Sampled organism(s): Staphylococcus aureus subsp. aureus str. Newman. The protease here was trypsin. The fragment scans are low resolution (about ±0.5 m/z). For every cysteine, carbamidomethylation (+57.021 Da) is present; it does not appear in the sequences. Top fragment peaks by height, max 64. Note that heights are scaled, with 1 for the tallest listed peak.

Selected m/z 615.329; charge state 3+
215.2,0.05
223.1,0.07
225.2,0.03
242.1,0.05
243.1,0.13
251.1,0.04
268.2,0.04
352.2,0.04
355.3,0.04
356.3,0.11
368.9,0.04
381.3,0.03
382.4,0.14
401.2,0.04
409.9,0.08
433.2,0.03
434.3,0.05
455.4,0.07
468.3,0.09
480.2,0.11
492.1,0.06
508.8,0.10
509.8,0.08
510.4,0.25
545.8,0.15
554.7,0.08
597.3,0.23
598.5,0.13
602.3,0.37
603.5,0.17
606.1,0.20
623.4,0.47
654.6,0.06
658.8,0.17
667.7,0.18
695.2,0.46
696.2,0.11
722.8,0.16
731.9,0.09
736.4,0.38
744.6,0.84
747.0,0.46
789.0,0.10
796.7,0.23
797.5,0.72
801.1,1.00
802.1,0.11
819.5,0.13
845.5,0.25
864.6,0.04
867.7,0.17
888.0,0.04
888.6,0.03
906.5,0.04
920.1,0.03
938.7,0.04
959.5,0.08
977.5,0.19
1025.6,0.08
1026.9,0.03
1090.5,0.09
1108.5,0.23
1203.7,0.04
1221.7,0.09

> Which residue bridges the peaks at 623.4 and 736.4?
Gap 113.0: leucine or isoleucine (L/I), residue mass 113.1.

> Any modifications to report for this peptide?
Yes, this peptide has a heavy SILAC label on K16.

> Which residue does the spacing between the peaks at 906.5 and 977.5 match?
For a gap of 71.0, the match is alanine (A), with residue mass 71.0.

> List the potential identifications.
SYTPQEISAMILQNLK(+8), confident, 99%

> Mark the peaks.
a2	223.1
b2	251.1
y2	268.2
b3	352.2
y6^2+	368.9
y3	382.4
y7^2+	434.3
b9-H2O^2+	480.2
y4	510.4
b10-H2O^2+	545.8
b10^2+	554.7
b11-H2O^2+	602.3
y5	623.4
b12-H2O^2+	658.8
b12^2+	667.7
b13^2+	731.9
y6	736.4
y13^2+	747.0
y14^2+	797.5
b7	819.5
b15^2+	845.5
y7	867.7
b8-H2O	888.6
b8	906.5
y8	938.7
b9-H2O	959.5
b9	977.5
y9	1025.6
b10-H2O	1090.5
b10	1108.5
b11-H2O	1203.7
b11	1221.7

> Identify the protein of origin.
Chaperone protein DnaK (dnaK, A6QHC3), residues 83 to 98.

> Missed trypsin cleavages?
Zero missed sites.

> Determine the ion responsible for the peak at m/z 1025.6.
The signal at m/z 1025.6 corresponds to y9, namely the last 9 residues (SAMILQNLK), charge 1+.